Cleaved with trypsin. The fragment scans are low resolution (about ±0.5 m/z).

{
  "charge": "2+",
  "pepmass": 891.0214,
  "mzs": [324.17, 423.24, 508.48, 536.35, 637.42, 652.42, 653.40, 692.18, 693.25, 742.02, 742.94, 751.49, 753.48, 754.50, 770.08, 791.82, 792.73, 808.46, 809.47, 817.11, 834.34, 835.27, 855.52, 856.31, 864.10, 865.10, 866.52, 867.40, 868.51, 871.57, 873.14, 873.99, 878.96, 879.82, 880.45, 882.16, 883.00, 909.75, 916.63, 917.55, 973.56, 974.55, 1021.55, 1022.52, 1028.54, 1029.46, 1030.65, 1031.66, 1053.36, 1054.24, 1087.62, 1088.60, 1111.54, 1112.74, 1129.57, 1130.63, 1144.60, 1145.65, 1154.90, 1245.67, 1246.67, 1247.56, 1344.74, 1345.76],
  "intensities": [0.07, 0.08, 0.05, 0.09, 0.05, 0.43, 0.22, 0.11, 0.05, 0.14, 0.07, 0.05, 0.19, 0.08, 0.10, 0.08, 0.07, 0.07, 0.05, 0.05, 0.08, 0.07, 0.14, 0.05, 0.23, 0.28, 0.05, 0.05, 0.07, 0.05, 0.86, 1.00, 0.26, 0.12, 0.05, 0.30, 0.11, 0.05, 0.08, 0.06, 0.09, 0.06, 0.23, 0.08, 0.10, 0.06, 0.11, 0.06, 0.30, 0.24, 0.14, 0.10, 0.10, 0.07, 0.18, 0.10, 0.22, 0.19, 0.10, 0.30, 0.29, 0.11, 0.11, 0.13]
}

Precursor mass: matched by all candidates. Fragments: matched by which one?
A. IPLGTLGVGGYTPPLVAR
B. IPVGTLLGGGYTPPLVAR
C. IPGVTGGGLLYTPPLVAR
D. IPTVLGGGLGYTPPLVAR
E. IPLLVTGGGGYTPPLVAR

Answer: E
Per candidate, the matched b and y ions number 12 for A, 12 for B, 8 for C, 9 for D and 18 for E.

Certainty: 0.99
Assigned peaks:
m/z 324.17: b3
m/z 508.48: a5
m/z 536.35: b5
m/z 637.42: b6
m/z 652.42: y6
m/z 653.40: y6 isotope
m/z 751.49: b8
m/z 753.48: y7
m/z 754.50: y7 isotope
m/z 808.46: b9
m/z 882.16: precursor-18(2+)
m/z 916.63: y8
m/z 917.55: y8 isotope
m/z 973.56: y9
m/z 974.55: y9 isotope
m/z 1028.54: b11
m/z 1029.46: b11 isotope
m/z 1030.65: y10
m/z 1031.66: y10 isotope
m/z 1087.62: y11
m/z 1088.60: y11 isotope
m/z 1111.54: b12-18
m/z 1112.74: b12-18 isotope
m/z 1129.57: b12
m/z 1130.63: b12 isotope
m/z 1144.60: y12
m/z 1145.65: y12 isotope
m/z 1245.67: y13
m/z 1246.67: y13 isotope
m/z 1344.74: y14